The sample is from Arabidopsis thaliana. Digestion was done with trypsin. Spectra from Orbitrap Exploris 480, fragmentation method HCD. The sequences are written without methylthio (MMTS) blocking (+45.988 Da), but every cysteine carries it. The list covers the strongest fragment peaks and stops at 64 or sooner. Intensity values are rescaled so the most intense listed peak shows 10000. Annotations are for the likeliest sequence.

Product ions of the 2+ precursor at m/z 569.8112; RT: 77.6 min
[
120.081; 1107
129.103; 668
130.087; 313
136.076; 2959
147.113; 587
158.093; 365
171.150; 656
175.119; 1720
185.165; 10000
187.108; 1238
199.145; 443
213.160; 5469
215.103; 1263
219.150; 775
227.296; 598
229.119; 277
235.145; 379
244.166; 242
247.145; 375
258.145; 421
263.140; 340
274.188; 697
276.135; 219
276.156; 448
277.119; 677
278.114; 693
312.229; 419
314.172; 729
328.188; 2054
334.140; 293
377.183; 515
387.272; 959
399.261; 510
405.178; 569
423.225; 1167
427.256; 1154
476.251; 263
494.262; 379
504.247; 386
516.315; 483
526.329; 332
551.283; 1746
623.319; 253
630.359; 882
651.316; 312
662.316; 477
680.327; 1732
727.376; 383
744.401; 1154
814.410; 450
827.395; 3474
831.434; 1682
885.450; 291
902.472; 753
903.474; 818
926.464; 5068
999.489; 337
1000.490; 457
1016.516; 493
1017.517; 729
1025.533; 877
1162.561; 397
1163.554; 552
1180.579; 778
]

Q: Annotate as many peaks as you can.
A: F immonium = 120.081, y1-H2O = 129.103, y1-NH3 = 130.087, y1 = 147.113, VV-CO internal = 171.150, a2 = 185.165, VV internal = 199.145, b2 = 213.160, VF-CO internal = 219.150, VF internal = 247.145, y2-H2O = 258.145, GAF internal = 276.135, y2 = 276.156, FE internal = 277.119, b3 = 312.229, FEG internal = 334.140, FEGA internal = 405.178, y3 = 423.225, y4-H2O = 476.251, y4 = 494.262, y5 = 551.283, y6-H2O = 662.316, y6 = 680.327, y7 = 827.395, y8 = 926.464, y9 = 1025.533

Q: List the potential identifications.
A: IVVFEGAFEK
Match probability: 99%

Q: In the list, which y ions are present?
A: y1, y2, y3, y4, y5, y6, y7, y8 and y9.

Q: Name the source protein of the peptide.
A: Golgin candidate 6 (GC6, B0F9L4), residues 205 to 214 (not unique: other genes encoding it, 2).